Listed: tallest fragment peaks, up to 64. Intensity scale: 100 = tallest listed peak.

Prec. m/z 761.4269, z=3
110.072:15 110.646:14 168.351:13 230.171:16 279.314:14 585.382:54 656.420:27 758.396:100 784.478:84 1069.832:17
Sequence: [TMT6plex]-LLEAQIATGGIIDPVYSHR (0.60); else another sequence or form (0.40)
Identified fragments:
110.072 15 imm(H)
110.646 14 n/a
168.351 13 n/a
230.171 16 intact tag
279.314 14 n/a
585.382 54 b3
656.420 27 b4
758.396 100 y6
784.478 84 b5
1069.832 17 n/a

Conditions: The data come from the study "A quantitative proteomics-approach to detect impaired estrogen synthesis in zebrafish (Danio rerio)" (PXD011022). Origin (species): Danio rerio. Sample details: material: testis; time: 21 days exposure. Digestion enzyme: trypsin. Which instrument? Q Exactive.